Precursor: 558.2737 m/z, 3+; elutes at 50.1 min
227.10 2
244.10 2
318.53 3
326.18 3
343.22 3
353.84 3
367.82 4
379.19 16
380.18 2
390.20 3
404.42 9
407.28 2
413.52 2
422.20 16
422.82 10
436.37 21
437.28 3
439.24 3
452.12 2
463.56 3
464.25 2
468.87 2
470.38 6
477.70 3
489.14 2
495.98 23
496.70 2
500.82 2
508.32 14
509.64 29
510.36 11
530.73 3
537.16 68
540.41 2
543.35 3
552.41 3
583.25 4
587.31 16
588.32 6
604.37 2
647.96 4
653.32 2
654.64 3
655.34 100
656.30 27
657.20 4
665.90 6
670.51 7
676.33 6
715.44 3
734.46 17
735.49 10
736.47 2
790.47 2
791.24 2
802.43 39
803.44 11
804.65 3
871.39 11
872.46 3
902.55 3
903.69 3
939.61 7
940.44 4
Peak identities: y3 +GFR 379.19, y4 +E 508.32, y5 +F 655.34, y6 +F 802.43, y7 +H 939.61, y7++ 470.38, y10++ +PFM(+15.99) 665.90, y11++ +V 715.44, b2 +SR 244.10, b3 +V 343.22, b5 +PF 587.31, b6 +M(+15.99) 734.46, b6++ 367.82, b7 +H 871.39, b7++ 436.37, b8++ +F 509.64, b9++ +F 583.25, b10++ +E 647.96, b11++ +G 676.33, b2-NH3 227.10, b3-NH3 326.18, b4-H2O 422.20, y3 isotope 380.18, b5 isotope 588.32, y5 isotope 656.30, b6 isotope 735.49, y6 isotope 803.44, b7 isotope 872.46, y7 isotope 940.44
Plausible peptides: {"SRVPFM(+15.99)HFFEGFR": "high, 99%"}
Mods: oxidation on M6 | Formula: C79H109N21O18S | Theoretical neutral mass: 1671.7980 Da | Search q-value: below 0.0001 | Protein match: Pyruvate-flavodoxin oxidoreductase (L860_08700, A0A9X5R0A4) | Position in protein: 163-175 | Protein's organism: Cutibacterium granulosum | Precursor neutral mass: 1671.799 Da

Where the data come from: Sample organism: Cutibacterium granulosum DSM 20700. Protease: trypsin. Spectra were acquired by CID fragmentation; the instrument was Orbitrap Fusion Lumos. Low-resolution MS/MS; allow 0.5 m/z on fragment masses.